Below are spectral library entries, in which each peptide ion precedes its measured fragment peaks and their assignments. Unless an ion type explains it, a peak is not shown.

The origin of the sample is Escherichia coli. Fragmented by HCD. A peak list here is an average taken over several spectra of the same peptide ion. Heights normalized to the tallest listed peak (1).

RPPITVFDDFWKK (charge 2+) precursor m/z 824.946
129.103[1.000] [y1-H2O+]; 1041.541[0.570] [b9+]; 159.092[0.517] [immonium W]; 1374.692[0.426] [b11+];
1188.611[0.396] [b10+]; 120.081[0.293] [immonium F]; 275.209[0.286] [y2+]; 1346.695[0.239] [a11+];
926.513[0.198] [b8+]; 147.113[0.178] [y1+]; 815.944[0.171] [parent-H2O++]; 608.359[0.143] [y4+];
723.386[0.093] [y5+]; 130.087[0.089] [y1-NH3+]; 461.289[0.088] [y3+]; 1502.787[0.069] [b12+];
746.895[0.065] [y12++]; 257.198[0.063] [y2-H2O+]; 201.124[0.062] [int TV]; 1492.790[0.061] [y12+];
664.418[0.058] [b6+]; 197.129[0.053] [int IT-H2O]; 1024.520[0.052] [b9-NH3+]; 173.129[0.052] [int TV-CO];
215.140[0.043] [int IT]; 521.274[0.038] [b9++]; 254.160[0.038] [b2+]; 687.848[0.037] [b11++];
334.156[0.032] [int FW]
Match confidence: 99%

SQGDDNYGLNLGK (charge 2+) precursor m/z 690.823
216.098[1.000] [b2+]; 1165.550[0.830] [y11+]; 488.254[0.713] [y9-H2O++]; 129.102[0.665] [y1-H2O+];
204.135[0.642] [y2+]; 147.113[0.616] [y1+]; 136.076[0.607] [immonium Y]; 601.373[0.562] [y6+];
431.262[0.422] [y4+]; 130.086[0.349] [y1-NH3+]; 317.219[0.286] [y3+]; 764.431[0.281] [y7+];
199.072[0.256] [b2-NH3+]; 878.474[0.218] [y8+]; 993.498[0.197] [y9+]; 101.072[0.196] [immonium Q];
273.121[0.170] [b3+]; 186.124[0.130] [y2-H2O+]; 1108.526[0.126] [y10+]; 198.087[0.105] [b2-H2O+];
187.108[0.063] [y2-NH3+]
Match confidence: 99%

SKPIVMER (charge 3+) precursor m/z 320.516
435.201[1.000] [y3+]; 175.119[0.825] [y1+]; 304.161[0.346] [y2+]; 104.053[0.261] [immonium M];
409.244[0.213] [b4-NH3+]; 216.134[0.167] [b2+]; 534.271[0.141] [y4+]; 158.092[0.138] [y1-NH3+];
426.271[0.130] [b4+]; 287.134[0.112] [y2-NH3+]; 198.123[0.093] [b2-H2O+]; 112.087[0.089] [immonium R-NH3];
286.151[0.073] [y2-H2O+]; 102.055[0.070] [immonium E]; 418.175[0.068] [y3-NH3+]; 339.241[0.068] [int KPI];
408.260[0.057] [b4-H2O+]; 310.212[0.051] [int PIV]; 157.108[0.042] [y1-H2O+]; 398.276[0.040] [a4+];
199.108[0.033] [b2-NH3+]; 157.097[0.028] [b3++]
Match confidence: 98%